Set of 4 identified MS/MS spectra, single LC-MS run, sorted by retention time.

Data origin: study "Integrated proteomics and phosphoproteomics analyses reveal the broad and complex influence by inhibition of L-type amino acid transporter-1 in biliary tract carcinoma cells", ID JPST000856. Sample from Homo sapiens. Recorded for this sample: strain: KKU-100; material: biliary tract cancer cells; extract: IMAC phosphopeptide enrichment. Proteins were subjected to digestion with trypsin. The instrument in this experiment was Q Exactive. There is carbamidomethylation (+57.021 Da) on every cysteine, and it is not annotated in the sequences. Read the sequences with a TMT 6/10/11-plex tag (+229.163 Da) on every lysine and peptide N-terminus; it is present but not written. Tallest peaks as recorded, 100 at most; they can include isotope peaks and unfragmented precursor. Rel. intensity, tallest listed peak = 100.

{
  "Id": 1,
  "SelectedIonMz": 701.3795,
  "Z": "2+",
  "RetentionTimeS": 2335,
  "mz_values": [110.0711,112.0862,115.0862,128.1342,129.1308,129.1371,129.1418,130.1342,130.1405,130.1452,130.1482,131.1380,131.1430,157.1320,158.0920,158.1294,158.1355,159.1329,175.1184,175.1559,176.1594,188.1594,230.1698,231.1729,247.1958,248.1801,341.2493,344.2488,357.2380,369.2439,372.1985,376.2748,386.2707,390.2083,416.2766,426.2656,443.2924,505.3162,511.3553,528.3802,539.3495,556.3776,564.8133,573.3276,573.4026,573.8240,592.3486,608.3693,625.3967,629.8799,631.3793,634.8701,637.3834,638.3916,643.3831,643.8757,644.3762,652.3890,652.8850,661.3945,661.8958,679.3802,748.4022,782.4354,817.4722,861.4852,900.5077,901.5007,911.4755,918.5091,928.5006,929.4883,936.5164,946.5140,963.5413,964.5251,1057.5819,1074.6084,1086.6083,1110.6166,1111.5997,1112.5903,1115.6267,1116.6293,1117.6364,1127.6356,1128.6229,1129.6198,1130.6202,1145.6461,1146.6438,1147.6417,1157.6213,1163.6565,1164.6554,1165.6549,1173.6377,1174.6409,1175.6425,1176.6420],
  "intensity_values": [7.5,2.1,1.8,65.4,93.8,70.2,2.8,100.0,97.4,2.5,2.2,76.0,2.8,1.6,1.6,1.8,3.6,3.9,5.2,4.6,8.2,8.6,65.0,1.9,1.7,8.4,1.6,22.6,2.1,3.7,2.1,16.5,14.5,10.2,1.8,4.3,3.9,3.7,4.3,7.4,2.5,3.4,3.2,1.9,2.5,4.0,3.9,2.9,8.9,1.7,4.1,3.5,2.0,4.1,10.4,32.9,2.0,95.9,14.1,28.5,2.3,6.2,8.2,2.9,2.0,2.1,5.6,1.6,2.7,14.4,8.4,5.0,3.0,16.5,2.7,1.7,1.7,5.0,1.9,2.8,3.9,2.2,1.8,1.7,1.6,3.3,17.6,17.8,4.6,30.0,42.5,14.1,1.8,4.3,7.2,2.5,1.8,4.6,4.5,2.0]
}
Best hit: RGLS(ph)SSEK [95%]
Fragment annotation: y1 376.2748 | y2 505.3162 | y3 592.3486 | y4 679.3802 | b1 386.2707 | b2 443.2924 | b3 556.3776 | y5-H3PO4 748.4022 | y6-H3PO4 861.4852 | y7-H3PO4 918.5091 | b2-NH3 426.2656 | b3-NH3 539.3495 | b4-H3PO4 625.3967 | b7-H3PO4 928.5006 | a3 528.3802 | parent-H3PO4(2+) 652.3890 | imm(R-NH3) 112.0862 | intact tag 230.1698 | tag reporter 128.1342 | tag reporter 129.1308 | tag reporter 129.1371 | tag reporter 129.1418 | tag reporter 130.1342 | tag reporter 130.1405 | tag reporter 130.1452 | tag reporter 130.1482 | tag reporter 131.1380 | tag reporter 131.1430 | intact tag+i 231.1729 | parent-H3PO4(2+)+i 652.8850

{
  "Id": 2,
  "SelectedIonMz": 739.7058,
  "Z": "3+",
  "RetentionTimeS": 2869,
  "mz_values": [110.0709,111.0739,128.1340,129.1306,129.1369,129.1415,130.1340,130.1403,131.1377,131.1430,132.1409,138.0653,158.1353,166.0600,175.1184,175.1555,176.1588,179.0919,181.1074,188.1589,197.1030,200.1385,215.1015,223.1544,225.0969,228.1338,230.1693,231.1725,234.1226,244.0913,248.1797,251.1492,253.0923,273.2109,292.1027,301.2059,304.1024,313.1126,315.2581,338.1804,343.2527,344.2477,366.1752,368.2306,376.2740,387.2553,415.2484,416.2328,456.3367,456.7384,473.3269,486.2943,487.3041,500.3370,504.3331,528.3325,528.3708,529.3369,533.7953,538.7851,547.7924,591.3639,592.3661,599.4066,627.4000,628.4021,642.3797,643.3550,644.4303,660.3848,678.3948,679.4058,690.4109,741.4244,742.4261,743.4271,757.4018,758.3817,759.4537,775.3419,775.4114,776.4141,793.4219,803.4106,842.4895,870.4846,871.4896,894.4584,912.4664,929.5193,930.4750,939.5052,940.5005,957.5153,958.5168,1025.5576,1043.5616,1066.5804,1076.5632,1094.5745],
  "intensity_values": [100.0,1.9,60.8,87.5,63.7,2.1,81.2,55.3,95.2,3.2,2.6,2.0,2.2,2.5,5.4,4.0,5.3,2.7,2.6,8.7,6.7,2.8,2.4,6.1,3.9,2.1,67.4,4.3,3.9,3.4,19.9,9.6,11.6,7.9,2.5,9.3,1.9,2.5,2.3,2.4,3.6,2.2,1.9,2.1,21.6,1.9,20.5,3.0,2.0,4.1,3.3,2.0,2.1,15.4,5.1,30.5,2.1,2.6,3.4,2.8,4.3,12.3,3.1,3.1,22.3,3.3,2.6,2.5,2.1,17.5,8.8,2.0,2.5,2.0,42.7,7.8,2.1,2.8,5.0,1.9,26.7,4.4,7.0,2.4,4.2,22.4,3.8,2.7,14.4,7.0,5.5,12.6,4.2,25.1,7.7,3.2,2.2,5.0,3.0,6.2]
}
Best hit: ANIVDQSHLHDS(ph)SQK [95%]
Fragment annotation: y1 376.2740 | y2 504.3331 | y3 591.3639 | b1 301.2059 | b2 415.2484 | b3 528.3325 | b4 627.4000 | b5 742.4261 | b6 870.4846 | b7 957.5153 | b8 1094.5745 | b8(2+) 547.7924 | y2-NH3 487.3041 | y4-H3PO4 660.3848 | y5-H3PO4 775.4114 | y6-H3PO4 912.4664 | y6-H3PO4(2+) 456.7384 | y7-H3PO4 1025.5576 | b7-H2O 939.5052 | b8-H2O 1076.5632 | b8-H2O(2+) 538.7851 | a1 273.2109 | a2 387.2553 | a3 500.3370 | a4 599.4066 | a6 842.4895 | a7 929.5193 | a8 1066.5804 | int SH-CO 197.1030 | int NI-CO 200.1385 | int VD 215.1015 | int HL-CO 223.1544 | int SH 225.0969 | int NI 228.1338 | int DQ 244.0913 | int HL 251.1492 | int HD 253.0923 | int SHL 338.1804 | int LHD 366.1752 | imm(H) 110.0709 | intact tag 230.1693 | tag reporter 128.1340 | tag reporter 129.1306 | tag reporter 129.1369 | tag reporter 129.1415 | tag reporter 130.1340 | tag reporter 130.1403 | tag reporter 131.1377 | tag reporter 131.1430 | imm(H)+i 111.0739 | tag reporter+i 132.1409 | intact tag+i 231.1725 | b3+i 529.3369 | y3+i 592.3661 | b4+i 628.4021 | b5+i 743.4271 | y5-H3PO4+i 776.4141 | b6+i 871.4896 | b7-H2O+i 940.5005 | b7+i 958.5168

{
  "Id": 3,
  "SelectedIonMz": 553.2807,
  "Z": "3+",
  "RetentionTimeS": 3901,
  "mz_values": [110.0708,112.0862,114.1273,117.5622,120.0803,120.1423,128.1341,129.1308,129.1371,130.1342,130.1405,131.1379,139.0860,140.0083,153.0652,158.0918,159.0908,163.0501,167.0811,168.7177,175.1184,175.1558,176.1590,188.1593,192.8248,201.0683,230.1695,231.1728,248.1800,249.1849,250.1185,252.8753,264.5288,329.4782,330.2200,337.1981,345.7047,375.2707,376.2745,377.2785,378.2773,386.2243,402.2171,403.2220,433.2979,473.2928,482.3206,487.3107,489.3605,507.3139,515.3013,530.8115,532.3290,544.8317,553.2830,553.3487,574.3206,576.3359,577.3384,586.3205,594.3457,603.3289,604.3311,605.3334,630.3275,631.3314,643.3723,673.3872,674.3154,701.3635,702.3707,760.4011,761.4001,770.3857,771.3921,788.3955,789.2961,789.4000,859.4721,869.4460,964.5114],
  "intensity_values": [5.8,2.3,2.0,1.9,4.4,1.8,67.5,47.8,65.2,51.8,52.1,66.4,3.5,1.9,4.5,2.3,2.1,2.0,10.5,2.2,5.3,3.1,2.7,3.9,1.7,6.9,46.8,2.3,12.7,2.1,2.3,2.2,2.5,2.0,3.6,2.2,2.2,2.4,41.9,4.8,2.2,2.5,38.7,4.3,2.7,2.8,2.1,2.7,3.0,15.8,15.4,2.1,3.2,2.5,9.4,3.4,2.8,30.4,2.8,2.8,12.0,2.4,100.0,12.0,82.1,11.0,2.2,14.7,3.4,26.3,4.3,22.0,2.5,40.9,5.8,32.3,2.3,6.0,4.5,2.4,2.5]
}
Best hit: GDLDASVPS(ph)MK [99%]
Fragment annotation: y1 376.2745 | y2 507.3139 | y3 674.3154 | b2 402.2171 | b3 515.3013 | b4 630.3275 | b5 701.3635 | b6 788.3955 | y3-H3PO4 576.3359 | y4-H3PO4 673.3872 | y4-H3PO4(2+) 337.1981 | b6-H2O 770.3857 | b7-H2O 869.4460 | a3 487.3107 | a6 760.4011 | intact tag 230.1695 | tag reporter 128.1341 | tag reporter 129.1308 | tag reporter 129.1371 | tag reporter 130.1342 | tag reporter 130.1405 | tag reporter 131.1379 | intact tag+i 231.1728 | y1+i 377.2785 | b2+i 403.2220 | y3-H3PO4+i 577.3384 | b4+i 631.3314 | b5+i 702.3707 | a6+i 761.4001 | b6-H2O+i 771.3921 | b6+i 789.4000

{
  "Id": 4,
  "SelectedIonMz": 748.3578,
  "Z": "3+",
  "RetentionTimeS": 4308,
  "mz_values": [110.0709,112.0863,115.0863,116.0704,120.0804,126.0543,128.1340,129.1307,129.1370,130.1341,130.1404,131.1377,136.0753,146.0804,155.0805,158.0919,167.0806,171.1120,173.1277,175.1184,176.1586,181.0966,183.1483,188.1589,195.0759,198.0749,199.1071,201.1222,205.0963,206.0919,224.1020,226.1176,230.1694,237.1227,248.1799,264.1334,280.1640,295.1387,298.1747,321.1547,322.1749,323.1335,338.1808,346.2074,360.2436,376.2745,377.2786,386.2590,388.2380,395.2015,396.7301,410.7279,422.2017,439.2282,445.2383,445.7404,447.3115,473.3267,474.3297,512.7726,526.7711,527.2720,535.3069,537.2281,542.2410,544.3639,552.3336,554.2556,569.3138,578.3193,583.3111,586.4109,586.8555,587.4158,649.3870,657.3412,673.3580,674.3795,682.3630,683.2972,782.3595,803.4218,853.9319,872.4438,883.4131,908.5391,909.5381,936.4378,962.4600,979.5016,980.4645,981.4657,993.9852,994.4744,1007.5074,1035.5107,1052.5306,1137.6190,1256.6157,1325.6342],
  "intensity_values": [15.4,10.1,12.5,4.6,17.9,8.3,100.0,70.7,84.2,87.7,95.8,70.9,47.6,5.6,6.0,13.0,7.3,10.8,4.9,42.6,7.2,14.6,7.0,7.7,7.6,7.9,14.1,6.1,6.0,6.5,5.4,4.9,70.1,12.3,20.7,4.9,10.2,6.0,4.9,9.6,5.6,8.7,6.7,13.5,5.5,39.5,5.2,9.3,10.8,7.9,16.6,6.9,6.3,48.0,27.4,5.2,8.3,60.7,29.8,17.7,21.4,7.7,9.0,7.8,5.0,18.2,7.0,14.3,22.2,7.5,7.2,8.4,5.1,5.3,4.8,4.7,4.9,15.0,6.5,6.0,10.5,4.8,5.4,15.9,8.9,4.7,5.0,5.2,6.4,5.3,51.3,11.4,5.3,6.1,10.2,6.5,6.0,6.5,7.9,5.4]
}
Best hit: GTFRES(ph)YIPTVEDTYR [99%]
Fragment annotation: y1 175.1184 | y2 338.1808 | y3 439.2282 | y4 554.2556 | y5 683.2972 | y6 782.3595 | y7 883.4131 | y8 980.4645 | y10 1256.6157 | b2 388.2380 | b3 535.3069 | b4(2+) 346.2074 | b5(2+) 410.7279 | y1-NH3 158.0919 | y2-NH3 321.1547 | y3-NH3 422.2017 | y4-NH3 537.2281 | y8-H2O 962.4600 | y11-H3PO4 1325.6342 | b4-NH3 674.3795 | b5-NH3 803.4218 | b6-H3PO4(2+) 445.2383 | b7-H3PO4 1052.5306 | b7-H3PO4(2+) 526.7711 | b8-H3PO4(2+) 583.3111 | b10-H3PO4(2+) 682.3630 | b13-H3PO4(2+) 853.9319 | a2 360.2436 | int PT-CO 171.1120 | int TV-CO 173.1277 | int PT-H2O 181.0966 | int PT 199.1071 | int TV 201.1222 | int PTV-H2O 280.1640 | int PTV 298.1747 | int PTVED 542.2410 | imm(R-NH3) 112.0863 | imm(F) 120.0804 | imm(Y) 136.0753 | intact tag 230.1694 | tag reporter 128.1340 | tag reporter 129.1307 | tag reporter 129.1370 | tag reporter 130.1341 | tag reporter 130.1404 | tag reporter 131.1377 | b6-H3PO4(2+)+i 445.7404 | b7-H3PO4(2+)+i 527.2720 | y8+i 981.4657